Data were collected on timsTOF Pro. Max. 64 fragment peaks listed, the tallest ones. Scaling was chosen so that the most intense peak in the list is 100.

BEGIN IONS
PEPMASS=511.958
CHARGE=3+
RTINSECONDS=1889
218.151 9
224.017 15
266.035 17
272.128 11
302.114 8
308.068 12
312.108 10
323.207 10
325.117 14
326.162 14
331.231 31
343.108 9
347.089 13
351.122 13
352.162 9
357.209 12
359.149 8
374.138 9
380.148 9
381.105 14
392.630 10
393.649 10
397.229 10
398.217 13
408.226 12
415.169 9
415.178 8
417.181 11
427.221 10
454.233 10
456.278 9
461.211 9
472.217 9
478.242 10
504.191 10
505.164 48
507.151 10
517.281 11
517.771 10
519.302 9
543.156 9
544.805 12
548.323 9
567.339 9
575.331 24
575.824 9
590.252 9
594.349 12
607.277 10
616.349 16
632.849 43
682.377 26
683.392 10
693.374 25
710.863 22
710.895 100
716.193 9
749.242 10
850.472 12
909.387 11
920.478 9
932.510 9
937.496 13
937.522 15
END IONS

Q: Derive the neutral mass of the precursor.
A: 1532.852 Da, obtained as 3 × (m/z − 1.00728).

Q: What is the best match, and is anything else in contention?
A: IGVDLVSSRFELAK
Estimated probability: 0.99
Other possibilities: n/a

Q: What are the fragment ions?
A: 218.15 y2, 331.23 y3, 850.47 y7, 937.52 y8, 575.33 y10^2, 632.85 y11^2, 682.38 y12^2, 710.90 y13^2, 920.48 y8-17, 478.24 int(SSRF)

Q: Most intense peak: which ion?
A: m/z 710.895: y13^2, the last 13 residues (GVDLVSSRFELAK), charge 2+.

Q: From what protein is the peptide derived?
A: Alcohol dehydrogenase 1 (P12886, Pisum sativum), residues 224 to 237 (shared; other genes: 7).

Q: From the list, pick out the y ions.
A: y2, y3, y7, y8, y10, y11, y12 and y13.

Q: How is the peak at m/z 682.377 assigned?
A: What appears at m/z 682.377 is y12^2, namely the last 12 residues (VDLVSSRFELAK), charge 2+.